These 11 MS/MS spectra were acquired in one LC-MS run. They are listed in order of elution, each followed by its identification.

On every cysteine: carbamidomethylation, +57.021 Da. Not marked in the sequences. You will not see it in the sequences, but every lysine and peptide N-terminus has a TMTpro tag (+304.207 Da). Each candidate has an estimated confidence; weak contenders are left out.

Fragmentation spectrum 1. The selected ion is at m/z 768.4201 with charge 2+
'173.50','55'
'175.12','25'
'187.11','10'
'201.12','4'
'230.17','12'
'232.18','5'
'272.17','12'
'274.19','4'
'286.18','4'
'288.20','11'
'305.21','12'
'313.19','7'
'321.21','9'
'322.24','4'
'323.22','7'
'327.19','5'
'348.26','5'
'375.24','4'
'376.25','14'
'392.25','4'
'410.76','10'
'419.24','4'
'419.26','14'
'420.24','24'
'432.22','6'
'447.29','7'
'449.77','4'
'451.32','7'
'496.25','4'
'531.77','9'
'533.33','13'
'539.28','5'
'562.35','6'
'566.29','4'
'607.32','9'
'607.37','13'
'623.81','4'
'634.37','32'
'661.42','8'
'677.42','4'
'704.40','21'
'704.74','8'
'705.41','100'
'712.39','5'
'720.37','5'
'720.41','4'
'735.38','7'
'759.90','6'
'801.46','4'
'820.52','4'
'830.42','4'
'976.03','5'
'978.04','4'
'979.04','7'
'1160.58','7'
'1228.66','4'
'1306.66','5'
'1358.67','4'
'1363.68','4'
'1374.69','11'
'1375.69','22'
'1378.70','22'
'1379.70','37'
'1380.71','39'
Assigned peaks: y1 175.12; y2 274.19; cleaved tag 305.21; a1 348.26; y3 375.24; b1 376.25; b2 447.29; b3 607.32; b4 735.38; p-17^2 759.90; y7 801.46; y10 1160.58
Hits:
1. AACQQQAVTVR [90%]
Formula: C57[13C]7H111N19[15N]2O20S; Error: +3.0 ppm; Explained intensity: 14%; Bonds covered: 7 of 10; Residues the ladder does not order: Q5-V8

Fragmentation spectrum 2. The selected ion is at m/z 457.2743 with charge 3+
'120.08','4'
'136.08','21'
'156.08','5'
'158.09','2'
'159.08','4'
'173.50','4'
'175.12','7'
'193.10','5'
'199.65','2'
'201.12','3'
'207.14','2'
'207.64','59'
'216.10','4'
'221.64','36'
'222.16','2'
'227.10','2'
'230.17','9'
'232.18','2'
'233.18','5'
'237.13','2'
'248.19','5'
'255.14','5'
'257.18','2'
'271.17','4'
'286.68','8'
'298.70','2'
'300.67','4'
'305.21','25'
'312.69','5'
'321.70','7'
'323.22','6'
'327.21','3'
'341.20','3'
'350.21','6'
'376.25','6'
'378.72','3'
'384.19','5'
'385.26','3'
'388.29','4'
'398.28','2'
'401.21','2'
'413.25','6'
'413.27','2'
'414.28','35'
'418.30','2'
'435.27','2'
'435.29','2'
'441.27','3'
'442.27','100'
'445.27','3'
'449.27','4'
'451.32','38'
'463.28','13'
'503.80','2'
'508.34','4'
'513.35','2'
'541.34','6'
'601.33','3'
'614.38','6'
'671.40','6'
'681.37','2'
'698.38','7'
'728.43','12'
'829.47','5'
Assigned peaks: Imm-Y 136.08; int. TG 159.08; int. VT 201.12; int. TGG 216.10; b1^2 221.64; b2^2 271.17; cleaved tag 305.21; b3-18^2 312.69; b3^2 321.70; b4-18^2 341.20; b4^2 350.21; b5^2 378.72; a1 414.28; b1 442.27; y1 451.32; a2 513.35; b2 541.34; y2 614.38; y3 671.40; y4 728.43; y5 829.47
Hits:
1. HVTGGYK [99%]
Formula: C50[13C]14H102N12[15N]4O16; Error: -0.0 ppm; Explained intensity: 60%; Bonds covered: 6 of 6; Residues the ladder does not order: none

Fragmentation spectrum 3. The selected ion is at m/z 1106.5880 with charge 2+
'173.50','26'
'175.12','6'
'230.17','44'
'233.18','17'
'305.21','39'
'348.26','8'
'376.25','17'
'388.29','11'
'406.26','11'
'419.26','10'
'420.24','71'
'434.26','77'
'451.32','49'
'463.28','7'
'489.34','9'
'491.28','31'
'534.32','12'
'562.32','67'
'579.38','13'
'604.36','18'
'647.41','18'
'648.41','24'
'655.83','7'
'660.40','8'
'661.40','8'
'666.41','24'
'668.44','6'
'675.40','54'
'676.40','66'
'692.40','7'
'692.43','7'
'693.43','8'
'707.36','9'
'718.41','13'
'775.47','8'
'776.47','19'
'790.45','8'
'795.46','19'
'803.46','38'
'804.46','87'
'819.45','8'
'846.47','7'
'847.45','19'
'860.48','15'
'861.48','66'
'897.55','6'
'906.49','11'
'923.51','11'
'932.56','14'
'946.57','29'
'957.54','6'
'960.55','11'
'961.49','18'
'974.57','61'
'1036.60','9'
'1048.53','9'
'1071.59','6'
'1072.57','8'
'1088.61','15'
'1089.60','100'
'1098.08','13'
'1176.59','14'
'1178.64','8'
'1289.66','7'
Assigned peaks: cleaved tag 305.21; b1 420.24; y1 451.32; a2 463.28; b2 491.28; y2 579.38; b3 604.36; y3 666.41; b4 718.41; y4 795.46; a5 819.45; b5 847.45; y5-17 906.49; y5 923.51; b6 961.49; y6 1036.60; b7 1048.53; p-17^2 1098.08; b8 1176.59; b9 1289.66
Hits:
1. DALNENSQLQESQK [99%]
Formula: C80[13C]14H156N22[15N]4O34; Error: -0.6 ppm; Explained intensity: 28%; Bonds covered: 13 of 13; Residues the ladder does not order: none

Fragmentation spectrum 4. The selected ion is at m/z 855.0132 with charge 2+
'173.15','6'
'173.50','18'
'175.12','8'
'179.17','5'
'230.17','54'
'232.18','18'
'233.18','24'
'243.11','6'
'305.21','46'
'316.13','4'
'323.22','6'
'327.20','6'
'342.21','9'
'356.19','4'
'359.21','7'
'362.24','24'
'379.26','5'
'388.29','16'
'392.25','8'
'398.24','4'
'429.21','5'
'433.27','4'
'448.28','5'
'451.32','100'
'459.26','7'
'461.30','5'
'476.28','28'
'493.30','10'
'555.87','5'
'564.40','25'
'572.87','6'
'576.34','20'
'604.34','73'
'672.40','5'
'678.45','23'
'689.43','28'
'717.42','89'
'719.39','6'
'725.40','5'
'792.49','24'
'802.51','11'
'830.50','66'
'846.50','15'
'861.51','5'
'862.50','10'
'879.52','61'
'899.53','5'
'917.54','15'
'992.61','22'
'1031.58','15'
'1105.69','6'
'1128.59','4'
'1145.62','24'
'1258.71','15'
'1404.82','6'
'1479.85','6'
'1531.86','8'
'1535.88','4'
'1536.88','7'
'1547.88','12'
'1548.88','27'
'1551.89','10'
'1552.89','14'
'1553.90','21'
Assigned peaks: int. NQ 243.11; cleaved tag 305.21; int. SNN 316.13; int. NQL 356.19; b1 362.24; int. ISNN 429.21; a2 448.28; y1 451.32; b2 476.28; y2 564.40; a3 576.34; b3 604.34; y3 678.45; a4 689.43; b4 717.42; y4 792.49; a5 802.51; b5 830.50; p-17^2 846.50; y5-18 861.51; y5-17 862.50; y5 879.52; b6-18 899.53; b6 917.54; y6 992.61; b7 1031.58; y7 1105.69; b8-17 1128.59; b8 1145.62; b9 1258.71
Hits:
1. GNQLISNNIK [99%]
Formula: C62[13C]14H131N17[15N]4O22; Error: -0.6 ppm; Explained intensity: 68%; Bonds covered: 9 of 9; Residues the ladder does not order: none

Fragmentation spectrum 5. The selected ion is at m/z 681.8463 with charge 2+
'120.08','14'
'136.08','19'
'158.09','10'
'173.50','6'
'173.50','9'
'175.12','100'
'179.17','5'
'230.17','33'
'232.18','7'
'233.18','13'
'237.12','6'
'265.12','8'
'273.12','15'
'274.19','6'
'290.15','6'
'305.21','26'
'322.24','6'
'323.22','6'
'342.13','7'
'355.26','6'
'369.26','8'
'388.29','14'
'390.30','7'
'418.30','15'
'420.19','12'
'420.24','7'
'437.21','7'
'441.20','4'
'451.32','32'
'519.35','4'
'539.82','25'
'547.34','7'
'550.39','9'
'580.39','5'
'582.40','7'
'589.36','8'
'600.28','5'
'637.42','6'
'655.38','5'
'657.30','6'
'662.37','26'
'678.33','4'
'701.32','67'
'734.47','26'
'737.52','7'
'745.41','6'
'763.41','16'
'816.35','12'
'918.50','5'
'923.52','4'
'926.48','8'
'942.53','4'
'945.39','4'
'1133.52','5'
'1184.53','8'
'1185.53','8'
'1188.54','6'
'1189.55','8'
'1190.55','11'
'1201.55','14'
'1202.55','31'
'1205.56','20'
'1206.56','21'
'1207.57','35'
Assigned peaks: Imm-F 120.08; Imm-Y 136.08; y1-17 158.09; y1 175.12; int. TY-28 237.12; int. TY 265.12; y2-17 273.12; y2 290.15; cleaved tag 305.21; a1 390.30; b1 418.30; y3-17 420.19; y3 437.21; a2 519.35; b2 547.34; y4 600.28; b3 662.37; y5 701.32; b4-18 745.41; b4 763.41; y6 816.35; b5 926.48; y7 945.39
Hits:
1. LEDTYFDR [99%]
Formula: C55[13C]7H92N12[15N]2O20; Error: -0.5 ppm; Explained intensity: 47%; Bonds covered: 7 of 7; Residues the ladder does not order: none

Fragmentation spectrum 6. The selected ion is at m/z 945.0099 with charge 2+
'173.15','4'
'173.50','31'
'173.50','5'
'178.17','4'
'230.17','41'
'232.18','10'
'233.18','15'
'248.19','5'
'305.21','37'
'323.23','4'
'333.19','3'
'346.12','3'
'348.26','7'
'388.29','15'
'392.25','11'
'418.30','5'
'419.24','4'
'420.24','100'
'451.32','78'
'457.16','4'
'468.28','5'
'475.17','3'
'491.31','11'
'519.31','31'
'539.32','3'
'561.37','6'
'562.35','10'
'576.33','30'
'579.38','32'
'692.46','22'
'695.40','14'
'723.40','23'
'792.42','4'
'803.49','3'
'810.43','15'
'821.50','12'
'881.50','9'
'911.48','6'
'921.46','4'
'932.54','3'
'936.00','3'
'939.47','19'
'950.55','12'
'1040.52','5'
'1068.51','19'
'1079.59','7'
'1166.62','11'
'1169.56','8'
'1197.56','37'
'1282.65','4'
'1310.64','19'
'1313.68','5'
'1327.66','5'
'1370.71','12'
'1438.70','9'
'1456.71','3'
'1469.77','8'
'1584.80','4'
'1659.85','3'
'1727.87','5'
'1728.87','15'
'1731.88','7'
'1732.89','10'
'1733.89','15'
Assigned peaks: cleaved tag 305.21; int. SEE 346.12; a1 392.25; b1 420.24; y1 451.32; int. SEEE 475.17; a2 491.31; b2 519.31; y2-18 561.37; y2-17 562.35; b3 576.33; y2 579.38; y3 692.46; a4 695.40; b4 723.40; b5-18 792.42; y4-18 803.49; b5 810.43; y4 821.50; a6 911.48; b6-18 921.46; y5-18 932.54; p-18^2 936.00; b6 939.47; y5 950.55; a7 1040.52; b7 1068.51; y6 1079.59; y7 1166.62; a8 1169.56; b8 1197.56; a9 1282.65; b9 1310.64; y8 1313.68; y9 1370.71; b10 1438.70; y10 1469.77
Hits:
1. DVGFSEEELQK [99%]
Formula: C71[13C]14H135N15[15N]4O28; Error: -1.2 ppm; Explained intensity: 73%; Bonds covered: 10 of 10; Residues the ladder does not order: none

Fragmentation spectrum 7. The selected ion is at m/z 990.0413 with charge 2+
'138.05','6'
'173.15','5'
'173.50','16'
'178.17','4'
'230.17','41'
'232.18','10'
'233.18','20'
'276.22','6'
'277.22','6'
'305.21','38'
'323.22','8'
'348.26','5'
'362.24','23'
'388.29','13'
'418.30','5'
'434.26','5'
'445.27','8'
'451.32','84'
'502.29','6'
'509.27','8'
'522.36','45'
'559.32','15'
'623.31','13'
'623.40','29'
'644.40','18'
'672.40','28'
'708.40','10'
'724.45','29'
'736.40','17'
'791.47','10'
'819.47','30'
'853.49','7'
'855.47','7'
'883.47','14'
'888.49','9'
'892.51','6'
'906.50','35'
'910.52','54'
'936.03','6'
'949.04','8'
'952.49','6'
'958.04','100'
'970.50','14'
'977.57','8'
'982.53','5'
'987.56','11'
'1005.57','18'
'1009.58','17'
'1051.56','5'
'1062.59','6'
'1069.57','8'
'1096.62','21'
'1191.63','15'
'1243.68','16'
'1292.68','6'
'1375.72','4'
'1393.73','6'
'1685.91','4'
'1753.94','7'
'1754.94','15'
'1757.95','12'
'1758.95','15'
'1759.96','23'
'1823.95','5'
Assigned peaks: cleaved tag 305.21; b1 362.24; b2-64 445.27; y1 451.32; b3-64 502.29; b2 509.27; y2 522.36; b4-64 559.32; b4 623.31; y3 623.40; b5-64 672.40; a5 708.40; y4 724.45; b5 736.40; b6-64 819.47; y5 853.49; a6 855.47; b6 883.47; y6-18 892.51; b7-64 906.50; y6 910.52; b7-18 952.49; p-64^2 958.04; b7 970.50; b8-64 1005.57; y7 1009.58; b8-18 1051.56; b9-64 1062.59; b8 1069.57; y8 1096.62; b10-64 1191.63; y9 1243.68; b11-64 1292.68; b12-64 1393.73
Hits:
1. GM[Oxidation]GGLFSVGETTAK [99%]
Formula: C74[13C]14H145N17[15N]4O27S; Error: -0.5 ppm; Explained intensity: 71%; Bonds covered: 12 of 13; Residues the ladder does not order: none

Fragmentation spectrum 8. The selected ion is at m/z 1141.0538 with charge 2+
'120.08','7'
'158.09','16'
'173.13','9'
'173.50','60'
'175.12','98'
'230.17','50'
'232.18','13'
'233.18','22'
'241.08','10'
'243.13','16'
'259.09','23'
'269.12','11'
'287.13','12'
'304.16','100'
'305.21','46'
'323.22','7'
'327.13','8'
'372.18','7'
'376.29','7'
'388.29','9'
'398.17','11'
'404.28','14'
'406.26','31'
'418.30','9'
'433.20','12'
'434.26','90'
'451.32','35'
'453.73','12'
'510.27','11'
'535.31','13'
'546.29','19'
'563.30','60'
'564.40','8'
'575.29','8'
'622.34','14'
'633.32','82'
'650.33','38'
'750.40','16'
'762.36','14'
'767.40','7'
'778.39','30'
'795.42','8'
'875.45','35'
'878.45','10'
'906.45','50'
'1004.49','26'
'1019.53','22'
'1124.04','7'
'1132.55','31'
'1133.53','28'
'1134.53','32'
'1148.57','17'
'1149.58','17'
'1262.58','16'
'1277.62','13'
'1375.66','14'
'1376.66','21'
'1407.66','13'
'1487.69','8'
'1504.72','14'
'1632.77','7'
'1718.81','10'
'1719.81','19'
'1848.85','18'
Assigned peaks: y1-17 158.09; y1 175.12; int. EE-18 241.08; int. LE 243.13; int. EE 259.09; y2-17 287.13; y2 304.16; cleaved tag 305.21; int. LEE 372.18; a1 406.26; y3 433.20; b1 434.26; a2 535.31; y4 546.29; b2 563.30; a3 622.34; y5 633.32; b3 650.33; a4 750.40; y6 762.36; b4 778.39; y7 875.45; a5 878.45; b5 906.45; y8 1004.49; b6 1019.53; p-17^2 1132.55; y9 1133.53; y9 iso1 1134.53; b7 1148.57; b7 iso1 1149.58; y10 1262.58; b8 1277.62; y11 1375.66; y11 iso1 1376.66; y14 1718.81; y14 iso1 1719.81
Hits:
1. EESQQLEEELESLEER [99%]
Formula: C88[13C]7H154N22[15N]2O40; Error: +0.0 ppm; Explained intensity: 74%; Bonds covered: 15 of 15; Residues the ladder does not order: none

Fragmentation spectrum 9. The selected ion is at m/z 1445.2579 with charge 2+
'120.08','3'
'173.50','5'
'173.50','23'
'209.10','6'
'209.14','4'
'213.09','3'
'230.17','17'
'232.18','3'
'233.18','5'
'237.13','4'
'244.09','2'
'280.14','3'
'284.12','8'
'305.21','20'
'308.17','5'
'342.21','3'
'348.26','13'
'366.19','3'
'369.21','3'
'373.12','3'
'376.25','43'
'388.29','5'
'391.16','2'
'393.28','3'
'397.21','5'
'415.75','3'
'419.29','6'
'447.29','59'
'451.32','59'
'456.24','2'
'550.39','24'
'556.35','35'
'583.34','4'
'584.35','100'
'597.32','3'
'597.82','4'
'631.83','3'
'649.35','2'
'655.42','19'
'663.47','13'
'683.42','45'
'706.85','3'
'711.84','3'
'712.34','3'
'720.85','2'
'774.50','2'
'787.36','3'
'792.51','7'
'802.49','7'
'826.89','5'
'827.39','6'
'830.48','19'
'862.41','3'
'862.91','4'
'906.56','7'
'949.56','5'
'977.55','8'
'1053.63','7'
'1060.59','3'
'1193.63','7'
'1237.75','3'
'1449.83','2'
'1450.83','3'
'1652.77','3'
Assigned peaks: Imm-F 120.08; int. AH 209.10; int. HV-28 209.14; int. PD 213.09; int. HV 237.13; int. NE 244.09; int. PDA 284.12; cleaved tag 305.21; int. AHV 308.17; a1 348.26; int. CPD 373.12; b1 376.25; int. FNE 391.16; int. PDAL 397.21; a2 419.29; b2 447.29; y1 451.32; int. NELV 456.24; y2 550.39; a3 556.35; b3 584.35; a4 655.42; y3 663.47; b4 683.42; b10-18^2 711.84; b10-18^2 iso1 712.34; b10^2 720.85; y4-18 774.50; y4 792.51; a5 802.49; b12^2 826.89; b12^2 iso1 827.39; b5 830.48; b13^2 862.41; b13^2 iso1 862.91; y5 906.56; a6 949.56; b6 977.55; y6 1053.63; b7-18 1060.59; b8 1193.63; y8 1237.75; y10 1449.83; y10 iso1 1450.83; b12 1652.77
Hits:
1. AAHVFFTDSCPDALFNELVK [99%]
Formula: C120[13C]14H203N27[15N]4O37S; Error: -0.5 ppm; Explained intensity: 86%; Bonds covered: 16 of 19; Residues the ladder does not order: T7-D8, S9-C10, P11-D12

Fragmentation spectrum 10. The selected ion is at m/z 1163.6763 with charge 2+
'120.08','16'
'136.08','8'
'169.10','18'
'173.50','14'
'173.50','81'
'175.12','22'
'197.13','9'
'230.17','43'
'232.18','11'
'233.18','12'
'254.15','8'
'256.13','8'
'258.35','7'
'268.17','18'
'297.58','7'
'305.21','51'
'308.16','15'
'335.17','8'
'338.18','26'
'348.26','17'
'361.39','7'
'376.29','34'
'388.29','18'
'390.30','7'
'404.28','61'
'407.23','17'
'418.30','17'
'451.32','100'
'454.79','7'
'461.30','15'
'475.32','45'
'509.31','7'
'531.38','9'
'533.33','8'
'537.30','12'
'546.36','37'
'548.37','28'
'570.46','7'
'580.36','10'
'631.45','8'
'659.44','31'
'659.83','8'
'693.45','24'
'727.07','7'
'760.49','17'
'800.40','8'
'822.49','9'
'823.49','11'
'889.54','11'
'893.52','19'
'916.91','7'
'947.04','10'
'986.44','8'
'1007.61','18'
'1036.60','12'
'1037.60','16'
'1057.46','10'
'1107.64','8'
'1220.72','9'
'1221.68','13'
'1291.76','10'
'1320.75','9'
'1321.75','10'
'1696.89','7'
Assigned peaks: Imm-F 120.08; cleaved tag 305.21; a1 376.29; b1 404.28; y1 451.32; b2 475.32; b3 546.36; y2 580.36; a4 631.45; b4 659.44; y3 693.45; b5 760.49; y4 822.49; b6-18 889.54; y5 893.52; b7 1036.60; b8 1107.64; b9 1221.68; b10 1320.75; b10 iso1 1321.75
Hits:
1. VAALTFEANVLAELEK [99%]
Formula: C94[13C]14H178N20[15N]4O31; Error: -2.6 ppm; Explained intensity: 46%; Bonds covered: 14 of 15; Residues the ladder does not order: F6-E7

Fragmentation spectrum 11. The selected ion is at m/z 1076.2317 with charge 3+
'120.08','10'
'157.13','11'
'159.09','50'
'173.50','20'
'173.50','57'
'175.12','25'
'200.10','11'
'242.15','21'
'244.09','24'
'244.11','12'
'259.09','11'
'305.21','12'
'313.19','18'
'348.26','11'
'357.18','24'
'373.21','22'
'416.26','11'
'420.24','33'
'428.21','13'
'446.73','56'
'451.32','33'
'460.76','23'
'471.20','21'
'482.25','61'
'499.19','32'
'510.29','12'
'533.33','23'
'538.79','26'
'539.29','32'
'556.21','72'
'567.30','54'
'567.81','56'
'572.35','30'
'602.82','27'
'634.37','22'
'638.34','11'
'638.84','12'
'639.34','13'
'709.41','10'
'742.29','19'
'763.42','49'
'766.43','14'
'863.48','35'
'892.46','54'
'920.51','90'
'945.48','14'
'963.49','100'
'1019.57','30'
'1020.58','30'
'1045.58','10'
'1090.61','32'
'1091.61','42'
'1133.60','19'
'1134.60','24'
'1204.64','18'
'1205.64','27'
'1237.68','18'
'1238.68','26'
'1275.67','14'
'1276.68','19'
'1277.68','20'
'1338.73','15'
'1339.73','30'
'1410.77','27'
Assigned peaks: Imm-F 120.08; Imm-W 159.09; y1 175.12; int. GAA 200.10; int. LQ 242.15; int. QD 244.09; int. EE 259.09; cleaved tag 305.21; int. ALQ 313.19; int. LQD 357.18; y3 416.26; b1 420.24; int. ALQD 428.21; y9^2 460.76; y10^2 510.29; b2 533.33; y5 572.35; b3 634.37; y6 709.41; b4 763.42; y7 766.43; y8 863.48; b5 892.46; y9 920.51; b6-18 945.48; b6 963.49; y10 1019.57; y10 iso1 1020.58; y11 1090.61; y11 iso1 1091.61; b8 1133.60; b8 iso1 1134.60; b9 1204.64; y12 1237.68; y12 iso1 1238.68; b10 1275.67; b10 iso1 1276.68; b10 iso2 1277.68; y13 1338.73
Hits:
1. DLTEEAIGAALQDWATFAVGPGHGVQLR [99%]
Formula: C138[13C]7H225N37[15N]2O44; Error: -0.3 ppm; Explained intensity: 58%; Bonds covered: 20 of 27; Residues the ladder does not order: I7-G8, L11-A15, G24-V25, Q26-L27

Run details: Taxonomy: Rattus norvegicus. Sample conditions: material: whole brain. Protease: trypsin. Instrument used: Orbitrap Fusion. Fragmentation used: HCD.